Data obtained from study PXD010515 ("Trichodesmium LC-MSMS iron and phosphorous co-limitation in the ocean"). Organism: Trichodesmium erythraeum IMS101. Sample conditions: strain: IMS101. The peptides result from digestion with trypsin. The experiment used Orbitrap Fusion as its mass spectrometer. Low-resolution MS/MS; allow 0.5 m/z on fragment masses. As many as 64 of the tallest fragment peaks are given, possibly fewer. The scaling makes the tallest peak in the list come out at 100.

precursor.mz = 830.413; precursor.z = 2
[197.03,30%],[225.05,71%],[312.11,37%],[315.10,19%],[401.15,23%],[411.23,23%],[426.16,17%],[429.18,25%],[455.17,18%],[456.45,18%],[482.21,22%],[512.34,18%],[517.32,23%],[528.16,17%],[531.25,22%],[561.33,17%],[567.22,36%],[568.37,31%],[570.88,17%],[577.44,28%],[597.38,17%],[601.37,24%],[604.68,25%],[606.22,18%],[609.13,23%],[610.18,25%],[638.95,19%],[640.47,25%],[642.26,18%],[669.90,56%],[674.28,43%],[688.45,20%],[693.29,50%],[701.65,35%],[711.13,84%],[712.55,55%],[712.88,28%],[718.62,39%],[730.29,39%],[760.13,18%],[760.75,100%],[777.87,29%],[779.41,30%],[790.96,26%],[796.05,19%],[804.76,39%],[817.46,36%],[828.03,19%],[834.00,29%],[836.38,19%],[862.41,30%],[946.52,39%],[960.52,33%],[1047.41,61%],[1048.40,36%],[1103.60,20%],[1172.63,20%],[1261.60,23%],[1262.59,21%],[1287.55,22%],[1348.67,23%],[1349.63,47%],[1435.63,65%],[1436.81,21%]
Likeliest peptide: SHSSTITESEAELIR (0.99)
Molecular formula: C68H114N20O28 | Cleavages seen: 9 of 14 | Protein match: Translation initiation factor IF-2 (infB, Q10XM3) | Location: 35-49 | Protein's organism: Trichodesmium erythraeum | Precursor neutral mass: 1658.811 Da | Stretches of unproven order: S1-H2, T5-I6, A11-E12, L13-R15
Annotated peaks: 197.03 = a2, 225.05 = b2, 312.11 = b3, 401.15 = y3, 482.21 = b5-H2O, 512.34 = y4-H2O, 601.37 = y5, 718.62 = y13^2, 730.29 = y6, 817.46 = y7, 946.52 = y8, 1047.41 = y9, 1048.40 = y9+i, 1261.60 = y11, 1262.59 = y11+i, 1348.67 = y12, 1435.63 = y13, 1436.81 = y13+i